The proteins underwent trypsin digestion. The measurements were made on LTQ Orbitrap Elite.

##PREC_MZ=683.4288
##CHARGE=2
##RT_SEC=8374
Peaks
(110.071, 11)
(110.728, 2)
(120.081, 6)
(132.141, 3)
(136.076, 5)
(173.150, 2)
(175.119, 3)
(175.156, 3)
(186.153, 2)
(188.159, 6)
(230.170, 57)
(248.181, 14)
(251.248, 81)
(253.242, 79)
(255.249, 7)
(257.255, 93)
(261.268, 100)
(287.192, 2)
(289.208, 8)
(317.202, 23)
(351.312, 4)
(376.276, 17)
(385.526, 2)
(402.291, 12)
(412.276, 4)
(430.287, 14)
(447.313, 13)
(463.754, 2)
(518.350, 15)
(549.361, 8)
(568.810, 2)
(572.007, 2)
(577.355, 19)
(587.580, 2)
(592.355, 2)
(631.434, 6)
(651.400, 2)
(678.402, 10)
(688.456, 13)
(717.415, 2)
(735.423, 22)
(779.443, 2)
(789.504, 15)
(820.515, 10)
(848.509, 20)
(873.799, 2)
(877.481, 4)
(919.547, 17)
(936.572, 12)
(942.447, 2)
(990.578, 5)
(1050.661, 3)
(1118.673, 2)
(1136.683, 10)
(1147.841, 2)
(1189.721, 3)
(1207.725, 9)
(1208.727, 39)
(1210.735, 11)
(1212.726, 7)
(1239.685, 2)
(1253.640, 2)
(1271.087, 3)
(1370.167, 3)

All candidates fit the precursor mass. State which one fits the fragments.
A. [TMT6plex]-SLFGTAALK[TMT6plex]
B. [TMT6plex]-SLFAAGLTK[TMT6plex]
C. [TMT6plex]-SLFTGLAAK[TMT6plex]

(C)
Ion matches (b and y): 10 for A, 7 for B and 15 for C.

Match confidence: 0.99
Marked peaks: F immonium at 120.081; whole tag at 230.170; a1 at 289.208; b1 at 317.202; y1 at 376.276; a2 at 402.291; b2-18 at 412.276; b2 at 430.287; y2 at 447.313; y3 at 518.350; a3 at 549.361; b3 at 577.355; y4 at 631.434; b4 at 678.402; y5 at 688.456; b5-18 at 717.415; b5 at 735.423; y6 at 789.504; a6 at 820.515; b6 at 848.509; b7 at 919.547; y7 at 936.572; b8 at 990.578